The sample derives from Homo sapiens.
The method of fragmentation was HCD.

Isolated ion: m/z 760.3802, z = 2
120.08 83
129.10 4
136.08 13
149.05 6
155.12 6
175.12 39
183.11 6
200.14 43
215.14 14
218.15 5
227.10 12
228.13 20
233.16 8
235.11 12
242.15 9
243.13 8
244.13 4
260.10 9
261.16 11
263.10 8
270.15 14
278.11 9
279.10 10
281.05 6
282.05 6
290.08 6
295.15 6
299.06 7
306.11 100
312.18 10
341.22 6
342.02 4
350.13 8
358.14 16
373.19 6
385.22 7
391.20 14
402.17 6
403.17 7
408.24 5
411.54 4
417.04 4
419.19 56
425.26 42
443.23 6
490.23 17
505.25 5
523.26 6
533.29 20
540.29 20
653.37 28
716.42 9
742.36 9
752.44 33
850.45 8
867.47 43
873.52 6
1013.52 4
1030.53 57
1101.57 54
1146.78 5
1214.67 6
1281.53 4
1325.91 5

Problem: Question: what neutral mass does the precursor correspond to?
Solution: Evaluating 2 × (m/z − 1.00728) gives 1518.746 Da.

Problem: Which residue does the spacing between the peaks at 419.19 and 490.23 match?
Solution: The spacing comes out at 71.04. That corresponds to alanine (A), residue mass 71.04.

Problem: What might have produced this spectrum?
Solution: {"[+43.0058]-DFLAYDVLDLHR": 0.99}

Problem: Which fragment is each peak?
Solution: y1 = 175.12, y2 = 312.18, y3 = 425.26, y4 = 540.29, y5 = 653.37, y6 = 752.44, y7 = 867.47, y8 = 1030.53, y9 = 1101.57, b2 = 306.11, b3 = 419.19, b4 = 490.23, y2-NH3 = 295.15, y3-NH3 = 408.24, y4-NH3 = 523.26, y7-NH3 = 850.45, a2 = 278.11, a3 = 391.20, FL-CO internal = 233.16, AY internal = 235.11, FL internal = 261.16, YD internal = 279.10, AYD internal = 350.13, Imm-F = 120.08, Imm-Y = 136.08

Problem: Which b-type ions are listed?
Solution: b2, b3 and b4.